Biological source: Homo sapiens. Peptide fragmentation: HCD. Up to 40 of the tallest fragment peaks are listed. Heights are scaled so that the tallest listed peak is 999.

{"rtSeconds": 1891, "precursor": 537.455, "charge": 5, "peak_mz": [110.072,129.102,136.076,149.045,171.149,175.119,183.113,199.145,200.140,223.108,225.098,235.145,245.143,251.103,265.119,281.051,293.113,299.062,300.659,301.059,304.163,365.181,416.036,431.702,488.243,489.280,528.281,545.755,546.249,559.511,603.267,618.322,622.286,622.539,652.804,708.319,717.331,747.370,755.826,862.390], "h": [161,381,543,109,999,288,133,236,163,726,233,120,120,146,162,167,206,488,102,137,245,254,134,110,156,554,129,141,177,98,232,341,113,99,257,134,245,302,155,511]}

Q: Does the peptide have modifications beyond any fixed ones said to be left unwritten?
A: No, there is none to report.

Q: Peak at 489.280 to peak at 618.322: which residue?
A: The two peaks differ by 129.042; this matches glutamate (E), residue mass 129.043.

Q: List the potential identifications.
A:
- VVSYSHATNKYEVDDIDEEGKER - high

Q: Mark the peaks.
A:
- immonium H, 110.072
- immonium Y, 136.076
- a2+, 171.149
- y1+, 175.119
- b2+, 199.145
- internal SY-CO, 223.108
- internal SH, 225.098
- y4++, 245.143
- internal SY, 251.103
- internal YE-CO, 265.119
- internal YE, 293.113
- y5-H2O++, 300.659
- y2+, 304.163
- y6-H2O++, 365.181
- y7++, 431.702
- y8++, 488.243
- y4+, 489.280
- y9++, 545.755
- y10++, 603.267
- y5+, 618.322
- y11++, 652.804
- y12-H2O++, 708.319
- y12++, 717.331
- y6+, 747.370
- y7+, 862.390

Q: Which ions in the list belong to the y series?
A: y1, y2, y4, y5, y6, y7, y8, y9, y10, y11 and y12.

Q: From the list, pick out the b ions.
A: b2.